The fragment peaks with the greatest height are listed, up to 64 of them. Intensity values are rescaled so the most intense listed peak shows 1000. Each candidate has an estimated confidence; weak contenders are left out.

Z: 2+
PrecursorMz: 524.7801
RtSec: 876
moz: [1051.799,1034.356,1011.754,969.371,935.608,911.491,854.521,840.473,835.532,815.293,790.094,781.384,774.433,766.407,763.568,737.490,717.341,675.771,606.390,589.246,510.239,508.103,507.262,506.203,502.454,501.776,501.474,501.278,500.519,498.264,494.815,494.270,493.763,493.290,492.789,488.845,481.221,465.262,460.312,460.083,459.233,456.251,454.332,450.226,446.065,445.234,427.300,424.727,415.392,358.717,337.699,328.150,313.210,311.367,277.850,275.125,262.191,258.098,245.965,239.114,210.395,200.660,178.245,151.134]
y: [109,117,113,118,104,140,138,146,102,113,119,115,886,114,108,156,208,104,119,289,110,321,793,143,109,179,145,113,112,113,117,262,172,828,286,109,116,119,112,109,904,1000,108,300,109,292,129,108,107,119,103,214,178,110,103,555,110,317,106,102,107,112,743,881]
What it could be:
* HHAQDKSLL 0.99
PTMs: none | Molecular formula: C45H73N15O14 | Theoretical neutral mass: 1047.5461 Da | Mass error: -0.5 ppm | Matched intensity: 31% | Backbone bonds with an ion: 5 of 8 | Protein match: BCL-6 corepressor-like protein 1 (BCORL1, Q5H9F3) | Position in protein: 1280-1288 | Neutral mass: 1047.546 Da
Interpreted peaks:
mz,ion
460.312,y4
774.433,y7 +AQD
911.491,y8 +H
456.251,y8 2+
275.125,b2 +HH
589.246,b5 +AQD
717.341,b6 +K
459.233,b8 2+ +SL
328.150,b3-H2O
450.226,b8-H2O 2+

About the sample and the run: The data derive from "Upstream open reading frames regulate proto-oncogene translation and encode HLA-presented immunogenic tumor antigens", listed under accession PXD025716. The sample derives from Homo sapiens. Sample conditions: material: CD34-enriched hematopoietic progenitor cells from mobilized blood; clinical group: benign (no hematological malignancy); extract: HLA class I peptides (W6/32 immunoaffinity); method: nano-LC-MS/MS, Orbitrap Fusion Lumos, CID, positive. Note that the peptides were measured with no protease digestion. The experiment used CID for fragmentation.